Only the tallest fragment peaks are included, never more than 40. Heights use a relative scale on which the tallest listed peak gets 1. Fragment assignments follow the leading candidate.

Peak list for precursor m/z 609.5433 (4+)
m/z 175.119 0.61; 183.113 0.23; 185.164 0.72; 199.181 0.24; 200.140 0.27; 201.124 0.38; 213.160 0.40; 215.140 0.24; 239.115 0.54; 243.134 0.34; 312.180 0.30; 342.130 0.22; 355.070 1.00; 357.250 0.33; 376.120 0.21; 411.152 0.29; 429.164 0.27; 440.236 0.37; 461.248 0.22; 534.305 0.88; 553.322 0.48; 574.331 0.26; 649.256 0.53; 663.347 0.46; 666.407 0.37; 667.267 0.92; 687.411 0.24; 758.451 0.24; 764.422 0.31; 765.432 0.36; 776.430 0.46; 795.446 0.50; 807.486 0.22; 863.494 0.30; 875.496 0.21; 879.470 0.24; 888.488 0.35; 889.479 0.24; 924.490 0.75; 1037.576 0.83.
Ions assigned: 175.119 -> y1 +R, 312.180 -> y2 +H, 440.236 -> y3 +Q, 553.322 -> y4 +L, 666.407 -> y5 +L, 795.446 -> y6 +E, 924.490 -> y7 +E, 1037.576 -> y8 +L, 239.115 -> b2 +TH, 667.267 -> b6, 649.256 -> b6-H2O, 342.130 -> PED internal, 376.120 -> MED internal, 429.164 -> PEDS internal
Sequences that fit:
* THPEDSVGSMEDILEELLQHR: 99%
Elemental formula: C102H163N29O38S | Monoisotopic mass: 2434.1435 Da | Precursor error: +0.3 ppm | Explained intensity: 42% | Species: Homo sapiens | Neutral mass: 2434.144 Da | Residues whose order the peaks leave open: T1-H2, P3-S6, V7-I13

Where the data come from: Sample organism: Homo sapiens. Conditions of this sample: strain: OVISE; material: cultured cells; genotype: ARID1A mutant with tet-inducible wild-type ARID1A; treatment: vehicle (DMSO); time: 96 h; medium: RPMI 1640 with 10% fetal calf serum. Protein cleavage by trypsin. Fragmentation type: HCD.